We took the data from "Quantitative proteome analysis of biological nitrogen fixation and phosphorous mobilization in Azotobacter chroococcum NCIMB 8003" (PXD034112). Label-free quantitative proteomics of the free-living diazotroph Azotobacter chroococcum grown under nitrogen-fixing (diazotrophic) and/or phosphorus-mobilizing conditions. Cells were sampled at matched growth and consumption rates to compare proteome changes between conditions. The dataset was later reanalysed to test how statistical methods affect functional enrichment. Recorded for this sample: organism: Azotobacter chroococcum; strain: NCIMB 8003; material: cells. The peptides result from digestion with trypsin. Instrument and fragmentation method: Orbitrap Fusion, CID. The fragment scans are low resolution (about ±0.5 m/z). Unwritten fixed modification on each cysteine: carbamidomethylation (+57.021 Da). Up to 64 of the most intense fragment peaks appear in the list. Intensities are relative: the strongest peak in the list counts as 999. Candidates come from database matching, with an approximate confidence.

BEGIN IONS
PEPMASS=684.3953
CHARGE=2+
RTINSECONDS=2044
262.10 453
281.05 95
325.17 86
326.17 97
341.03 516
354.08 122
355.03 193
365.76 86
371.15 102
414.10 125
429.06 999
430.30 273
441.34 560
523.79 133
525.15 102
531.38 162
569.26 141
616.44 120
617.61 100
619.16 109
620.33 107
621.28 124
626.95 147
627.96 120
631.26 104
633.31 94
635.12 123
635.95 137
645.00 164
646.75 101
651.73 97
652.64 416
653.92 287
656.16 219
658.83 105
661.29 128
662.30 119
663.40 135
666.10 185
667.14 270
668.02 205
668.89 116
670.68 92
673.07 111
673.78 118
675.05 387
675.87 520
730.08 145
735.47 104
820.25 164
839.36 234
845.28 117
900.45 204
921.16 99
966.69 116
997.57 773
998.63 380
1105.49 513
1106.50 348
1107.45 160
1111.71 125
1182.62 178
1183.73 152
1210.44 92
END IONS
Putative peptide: GKANPGQVNELLK
Probability: 99%
Mods: none
Chemical formula: C59H102N18O19
Theoretical neutral mass: 1366.7569 Da
Error: +14.0 ppm
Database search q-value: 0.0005
Annotation: b4-NH3+ = 354.08; b4+ = 371.15; b6+ = 525.15; y5+ = 616.44; precursor-H2O++ = 675.05; y8+ = 900.45; y9+ = 997.57; y9+ 13C = 998.63; y10+ = 1111.71; y11+ = 1182.62; y11+ 13C = 1183.73